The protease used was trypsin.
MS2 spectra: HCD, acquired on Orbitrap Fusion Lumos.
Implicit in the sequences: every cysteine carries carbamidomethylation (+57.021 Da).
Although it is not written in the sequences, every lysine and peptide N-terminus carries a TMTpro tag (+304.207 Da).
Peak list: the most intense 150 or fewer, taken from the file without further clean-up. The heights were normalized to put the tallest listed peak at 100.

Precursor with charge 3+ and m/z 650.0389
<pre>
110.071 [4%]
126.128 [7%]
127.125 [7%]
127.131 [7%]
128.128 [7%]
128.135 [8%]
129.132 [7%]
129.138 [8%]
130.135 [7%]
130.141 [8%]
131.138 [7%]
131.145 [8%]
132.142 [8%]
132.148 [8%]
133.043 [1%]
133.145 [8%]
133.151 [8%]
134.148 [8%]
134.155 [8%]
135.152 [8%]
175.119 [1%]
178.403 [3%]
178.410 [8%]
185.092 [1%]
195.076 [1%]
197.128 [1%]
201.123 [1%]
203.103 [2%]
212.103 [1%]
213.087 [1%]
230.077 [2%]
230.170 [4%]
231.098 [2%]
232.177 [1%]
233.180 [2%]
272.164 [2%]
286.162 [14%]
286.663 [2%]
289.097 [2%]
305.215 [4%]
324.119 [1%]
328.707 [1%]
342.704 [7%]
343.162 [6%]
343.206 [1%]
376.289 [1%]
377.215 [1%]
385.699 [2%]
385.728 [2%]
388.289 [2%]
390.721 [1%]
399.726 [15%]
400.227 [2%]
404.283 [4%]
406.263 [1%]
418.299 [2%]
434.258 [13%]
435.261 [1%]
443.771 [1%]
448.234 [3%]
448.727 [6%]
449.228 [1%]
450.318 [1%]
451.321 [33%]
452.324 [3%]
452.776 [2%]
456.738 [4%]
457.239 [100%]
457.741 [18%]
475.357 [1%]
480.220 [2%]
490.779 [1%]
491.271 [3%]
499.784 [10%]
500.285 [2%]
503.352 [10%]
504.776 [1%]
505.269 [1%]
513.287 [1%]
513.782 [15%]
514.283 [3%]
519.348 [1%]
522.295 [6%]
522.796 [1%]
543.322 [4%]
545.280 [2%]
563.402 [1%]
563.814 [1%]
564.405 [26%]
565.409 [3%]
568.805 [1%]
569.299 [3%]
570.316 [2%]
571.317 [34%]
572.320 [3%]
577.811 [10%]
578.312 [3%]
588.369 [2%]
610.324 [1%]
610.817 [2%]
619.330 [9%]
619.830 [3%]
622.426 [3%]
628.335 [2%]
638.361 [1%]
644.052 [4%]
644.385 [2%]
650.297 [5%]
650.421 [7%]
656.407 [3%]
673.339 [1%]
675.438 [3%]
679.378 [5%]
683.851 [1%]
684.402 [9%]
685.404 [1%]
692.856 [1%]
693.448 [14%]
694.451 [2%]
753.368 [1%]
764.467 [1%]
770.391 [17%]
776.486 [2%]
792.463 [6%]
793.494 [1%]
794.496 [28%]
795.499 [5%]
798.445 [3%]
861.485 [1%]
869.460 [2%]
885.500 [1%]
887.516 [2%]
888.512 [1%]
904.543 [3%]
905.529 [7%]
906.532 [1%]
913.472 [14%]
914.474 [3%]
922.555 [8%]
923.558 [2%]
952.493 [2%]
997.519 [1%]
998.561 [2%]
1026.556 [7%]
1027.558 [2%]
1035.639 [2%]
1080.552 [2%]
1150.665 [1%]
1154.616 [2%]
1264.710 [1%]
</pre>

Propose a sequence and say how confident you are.
EHINDLQTELK 0.99

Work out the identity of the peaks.
b5++	457.239
b2	571.317
y1	451.321
y4	794.496
y2	564.405
b5++ iso1	457.741
b6++	513.782
b4++	399.726
b2++	286.162
y3	693.448
b5	913.472
b1	434.258
b7++	577.811
b3	684.402
b8-H2O++	619.330
reporter	133.145
reporter	128.135
reporter	130.141
reporter	135.152
reporter	132.142
reporter	134.155
reporter	129.138
y5	922.555
reporter	134.148
reporter	133.151
reporter	132.148
reporter	131.145
b6	1026.556
reporter	130.135
reporter	129.132
reporter	131.138
reporter	127.125
y5-NH3	905.529
reporter	127.131
reporter	128.128
b3++	342.704
reporter	126.128
b5-NH3++	448.727
internal-IND	343.162
y4 iso1	795.499
a2	543.322
Imm-H	110.071
tag ion	305.215
y3-H2O	675.438
y5-H2O	904.543
b6++ iso1	514.283
b4	798.445
b2 iso1	572.320
b7++ iso1	578.312
a3	656.407
b5 iso1	914.474
b8-H2O++ iso1	619.830
y2 iso1	565.409
b5-H2O++	448.234
y1 iso1	452.324
b7-NH3++	569.299
y5-H2O++	452.776
internal-ND	230.077
y5 iso1	923.558
b4++ iso1	400.227
y4-H2O	776.486
y3 iso1	694.451
y6	1035.639
internal-TE-CO	203.103
b8++	628.335
internal-TE	231.098
b2++ iso1	286.663
b6 iso1	1027.558
b7	1154.616
internal-HIND	480.220
a6	998.561
y5-NH3 iso1	906.532
b5-NH3++ iso1	449.228
y7	1150.665
b9-H2O++	683.851
internal-TE-H2O	213.087
b3 iso1	685.404
b7-H2O++	568.805
b6-H2O++	504.776
y8	1264.710
b3++ iso1	343.206
a1	406.263
b4-H2O++	390.721
b1 iso1	435.261
b6-NH3++	505.269
b9++	692.856

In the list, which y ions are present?
y1, y2, y3, y4, y5, y6, y7 and y8.

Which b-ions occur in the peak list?
b1, b2, b3, b4, b5, b6, b7, b8 and b9.